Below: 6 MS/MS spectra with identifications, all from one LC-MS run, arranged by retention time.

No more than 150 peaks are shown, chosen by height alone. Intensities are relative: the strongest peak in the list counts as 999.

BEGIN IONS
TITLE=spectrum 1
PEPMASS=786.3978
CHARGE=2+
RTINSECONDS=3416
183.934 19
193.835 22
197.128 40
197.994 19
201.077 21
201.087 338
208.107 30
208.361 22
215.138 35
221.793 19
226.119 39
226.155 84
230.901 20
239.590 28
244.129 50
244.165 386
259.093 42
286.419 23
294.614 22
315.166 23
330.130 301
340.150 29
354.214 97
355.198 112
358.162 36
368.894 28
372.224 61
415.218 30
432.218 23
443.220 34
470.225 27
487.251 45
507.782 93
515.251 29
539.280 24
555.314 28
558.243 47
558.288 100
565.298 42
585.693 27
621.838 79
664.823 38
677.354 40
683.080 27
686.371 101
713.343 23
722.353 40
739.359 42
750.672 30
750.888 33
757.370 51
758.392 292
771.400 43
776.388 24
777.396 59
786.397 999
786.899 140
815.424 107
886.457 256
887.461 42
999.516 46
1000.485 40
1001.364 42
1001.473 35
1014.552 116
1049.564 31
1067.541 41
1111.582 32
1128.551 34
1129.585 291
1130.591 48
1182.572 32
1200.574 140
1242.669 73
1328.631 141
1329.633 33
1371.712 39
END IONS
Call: EAELEIDDPKERK
Match probability: 0.85
Could also be: none
Backbone bonds with an ion: 4 of 12
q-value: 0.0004
Interpreted peaks:
- b2, 201.087
- b3, 330.130
- internal EID-H2O, 340.150
- internal PKE, 355.198
- internal EID, 358.162
- internal DPKE, 470.225
- y9(2+), 565.298
- y10(2+), 621.838
- y11-H2O(2+), 677.354
- b12(2+), 713.343
- precursor-H2O(2+), 777.396
- precursor(2+), 786.397
- precursor(2+) M+1, 786.899
- y9-H2O, 1111.582
- y9, 1129.585
- y9 M+1, 1130.591
- y10, 1242.669
- y11, 1371.712

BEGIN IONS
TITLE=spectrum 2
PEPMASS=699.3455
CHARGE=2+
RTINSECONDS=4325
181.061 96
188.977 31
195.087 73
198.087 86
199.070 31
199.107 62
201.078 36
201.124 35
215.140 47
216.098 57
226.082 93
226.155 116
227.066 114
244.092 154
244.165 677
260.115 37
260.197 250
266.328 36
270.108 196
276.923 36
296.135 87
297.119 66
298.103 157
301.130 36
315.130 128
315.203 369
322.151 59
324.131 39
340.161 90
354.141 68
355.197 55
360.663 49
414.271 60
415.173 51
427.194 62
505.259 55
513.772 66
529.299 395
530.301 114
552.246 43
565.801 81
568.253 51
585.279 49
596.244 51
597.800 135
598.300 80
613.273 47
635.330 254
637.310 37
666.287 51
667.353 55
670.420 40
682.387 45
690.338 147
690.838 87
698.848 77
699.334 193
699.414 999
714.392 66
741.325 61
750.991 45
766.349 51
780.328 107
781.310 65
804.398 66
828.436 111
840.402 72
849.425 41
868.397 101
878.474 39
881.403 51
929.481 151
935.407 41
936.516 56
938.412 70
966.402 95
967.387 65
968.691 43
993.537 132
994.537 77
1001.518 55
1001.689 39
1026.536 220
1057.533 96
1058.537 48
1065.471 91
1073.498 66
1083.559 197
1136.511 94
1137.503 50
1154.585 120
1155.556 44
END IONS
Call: QDAGPTNNWVAPK
Match probability: 0.99
Could also be: none
Backbone bonds with an ion: 9 of 12
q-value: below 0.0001
Interpreted peaks:
- internal PT, 199.107
- a2, 216.098
- b2-H2O, 226.082
- y2-H2O, 226.155
- b2-NH3, 227.066
- b2, 244.092
- y2, 244.165
- b3-H2O, 297.119
- b3-NH3, 298.103
- internal NW, 301.130
- b3, 315.130
- y3, 315.203
- b4-H2O, 354.141
- y4, 414.271
- internal NNW, 415.173
- internal PTNN, 427.194
- y9-NH3(2+), 505.259
- y9(2+), 513.772
- b6-H2O, 552.246
- internal PTNNW, 613.273
- b7-H2O, 666.287
- precursor-H2O(2+), 690.338
- precursor-H2O(2+) M+1, 690.838
- y6, 714.392
- b8-H2O, 780.328
- b8-NH3, 781.310
- y7, 828.436
- y8, 929.481
- b9-H2O, 966.402
- b9-NH3, 967.387
- y9, 1026.536
- b10-H2O, 1065.471
- y10, 1083.559
- b11-H2O, 1136.511
- y11, 1154.585

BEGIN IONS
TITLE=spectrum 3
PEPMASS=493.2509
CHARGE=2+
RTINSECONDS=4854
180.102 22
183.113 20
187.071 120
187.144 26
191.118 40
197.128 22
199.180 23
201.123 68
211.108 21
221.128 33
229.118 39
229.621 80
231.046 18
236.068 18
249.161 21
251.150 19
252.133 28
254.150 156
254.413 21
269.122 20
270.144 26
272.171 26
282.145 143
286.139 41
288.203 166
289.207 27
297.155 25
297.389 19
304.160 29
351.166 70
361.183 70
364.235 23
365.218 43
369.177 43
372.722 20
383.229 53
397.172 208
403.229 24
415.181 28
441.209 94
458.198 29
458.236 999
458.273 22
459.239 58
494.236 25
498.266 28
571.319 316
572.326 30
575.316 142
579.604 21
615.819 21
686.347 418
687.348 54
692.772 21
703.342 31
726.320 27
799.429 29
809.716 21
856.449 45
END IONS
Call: EGIDLPGER
Match probability: 0.99
Could also be: none
Backbone bonds with an ion: 7 of 8
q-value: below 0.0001
Interpreted peaks:
- b2, 187.071
- internal ID-CO, 201.123
- internal ID, 229.118
- y4(2+), 229.621
- b3-H2O, 282.145
- internal GID, 286.139
- y2, 304.160
- y3, 361.183
- b4-H2O, 397.172
- b4, 415.181
- y4-NH3, 441.209
- y4, 458.236
- y4 M+1, 459.239
- y5, 571.319
- y5 M+1, 572.326
- y6, 686.347
- y6 M+1, 687.348
- y7, 799.429
- y8, 856.449

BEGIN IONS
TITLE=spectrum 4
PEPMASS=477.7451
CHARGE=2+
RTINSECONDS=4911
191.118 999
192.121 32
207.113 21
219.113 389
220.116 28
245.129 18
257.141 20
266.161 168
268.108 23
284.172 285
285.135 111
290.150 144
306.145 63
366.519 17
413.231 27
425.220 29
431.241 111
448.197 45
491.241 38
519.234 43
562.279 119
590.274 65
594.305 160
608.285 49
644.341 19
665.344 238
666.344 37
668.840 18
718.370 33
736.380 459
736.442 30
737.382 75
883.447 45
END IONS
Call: AFAAYFHK
Match probability: 0.99
Could also be: none
Backbone bonds with an ion: 6 of 7
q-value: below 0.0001
Interpreted peaks:
- a2, 191.118
- a2 M+1, 192.121
- b2, 219.113
- b2 M+1, 220.116
- internal FH-CO, 257.141
- y2-H2O, 266.161
- y2, 284.172
- internal FH, 285.135
- b3, 290.150
- internal AAY, 306.145
- y3-H2O, 413.231
- y3, 431.241
- internal YFH, 448.197
- internal AYFH, 519.234
- y4, 594.305
- y5, 665.344
- y5 M+1, 666.344
- y6, 736.380
- y6 M+1, 737.382
- y7, 883.447

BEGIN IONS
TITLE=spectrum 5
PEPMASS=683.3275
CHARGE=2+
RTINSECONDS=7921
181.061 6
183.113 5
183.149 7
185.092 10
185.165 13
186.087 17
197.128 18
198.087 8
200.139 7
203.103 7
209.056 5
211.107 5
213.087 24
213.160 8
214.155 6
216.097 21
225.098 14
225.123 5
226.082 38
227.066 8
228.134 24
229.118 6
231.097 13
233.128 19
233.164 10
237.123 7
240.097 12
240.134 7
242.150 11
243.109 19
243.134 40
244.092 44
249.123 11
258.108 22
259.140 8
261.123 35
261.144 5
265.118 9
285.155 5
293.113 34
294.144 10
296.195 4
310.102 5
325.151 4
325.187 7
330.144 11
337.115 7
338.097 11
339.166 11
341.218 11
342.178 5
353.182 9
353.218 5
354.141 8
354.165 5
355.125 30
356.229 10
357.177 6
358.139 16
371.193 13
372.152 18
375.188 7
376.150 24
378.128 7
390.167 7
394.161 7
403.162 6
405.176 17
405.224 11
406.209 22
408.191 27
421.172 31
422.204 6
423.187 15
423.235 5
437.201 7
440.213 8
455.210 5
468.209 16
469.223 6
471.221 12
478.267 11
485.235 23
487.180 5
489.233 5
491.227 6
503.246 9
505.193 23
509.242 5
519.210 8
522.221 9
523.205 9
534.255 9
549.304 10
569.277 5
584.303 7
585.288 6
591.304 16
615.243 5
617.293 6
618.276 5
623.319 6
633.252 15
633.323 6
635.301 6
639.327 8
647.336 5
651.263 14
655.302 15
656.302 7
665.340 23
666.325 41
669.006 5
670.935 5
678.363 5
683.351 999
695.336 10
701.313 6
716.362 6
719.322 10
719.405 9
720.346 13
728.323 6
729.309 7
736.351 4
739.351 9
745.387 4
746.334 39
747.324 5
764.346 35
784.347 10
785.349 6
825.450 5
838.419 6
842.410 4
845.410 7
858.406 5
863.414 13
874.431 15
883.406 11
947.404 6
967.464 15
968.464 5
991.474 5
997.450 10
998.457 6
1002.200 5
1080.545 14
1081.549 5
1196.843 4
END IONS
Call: ETYEQLVQNEL
Match probability: 0.99
Could also be: none
Backbone bonds with an ion: 8 of 10
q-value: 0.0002
Interpreted peaks:
- a2, 203.103
- b2-H2O, 213.087
- b2, 231.097
- y2-H2O, 243.134
- y2, 261.144
- internal QLV, 341.218
- internal VQN, 342.178
- internal EQL-H2O, 353.182
- internal QNE-H2O, 354.141
- y3-H2O, 357.177
- internal EQL, 371.193
- internal QNE, 372.152
- y3, 375.188
- b3-H2O, 376.150
- b3, 394.161
- internal YEQ-H2O, 403.162
- internal YEQ, 421.172
- internal VQNE, 471.221
- y4-H2O, 485.235
- y4, 503.246
- b4-H2O, 505.193
- internal TYEQ, 522.221
- b4, 523.205
- internal YEQL, 534.255
- y5-H2O, 584.303
- y5-NH3, 585.288
- b5-H2O, 633.252
- b5, 651.263
- a6, 736.351
- b6-H2O, 746.334
- b6-NH3, 747.324
- b6, 764.346
- y7-H2O, 825.450
- b7-H2O, 845.410
- b7, 863.414
- b8, 991.474
Probably co-isolated: KQVPYEELNYEWFM[Oxidation]R [z=3] - b3 356.229, y3 469.223, y4 655.302, b6 745.387, y5 784.347, b7 874.431, y6 947.404

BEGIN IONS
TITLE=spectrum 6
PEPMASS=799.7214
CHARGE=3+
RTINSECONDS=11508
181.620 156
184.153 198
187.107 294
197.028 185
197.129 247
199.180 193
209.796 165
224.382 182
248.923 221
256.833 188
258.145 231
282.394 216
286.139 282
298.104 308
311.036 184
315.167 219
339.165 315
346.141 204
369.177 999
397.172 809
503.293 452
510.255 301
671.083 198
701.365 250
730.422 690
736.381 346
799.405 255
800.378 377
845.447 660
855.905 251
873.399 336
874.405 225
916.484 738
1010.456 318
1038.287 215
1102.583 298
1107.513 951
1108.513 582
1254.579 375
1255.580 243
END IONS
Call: [Gln->pyro-Glu]-QADVLLM[Oxidation]M[Oxidation]LLFPHSFSFEEK
Match probability: 0.90
Could also be: none
Backbone bonds with an ion: 7 of 19
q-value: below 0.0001
Interpreted peaks:
- y2-H2O, 258.145
- internal ADV, 286.139
- b3, 298.104
- a4, 369.177
- b4, 397.172
- b5, 510.255
- y7, 873.399
- y7 M+1, 874.405
- y8, 1010.456
- y9, 1107.513
- y9 M+1, 1108.513
- y10, 1254.579
- y10 M+1, 1255.580
Probably co-isolated: GALSQALVDEVIVSVADGAVTVQR [z=3] - y4 503.293, y7 730.422, y8 845.447, y9 916.484, y11 1102.583

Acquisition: The sample comes from Chlorobaculum tepidum TLS. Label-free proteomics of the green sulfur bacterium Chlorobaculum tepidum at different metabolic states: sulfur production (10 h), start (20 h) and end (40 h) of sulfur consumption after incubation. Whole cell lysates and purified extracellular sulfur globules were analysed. Sample conditions: material: whole cell lysate; time: 40 hours post incubation. Proteolysis: trypsin. Note that fragmentation was by HCD.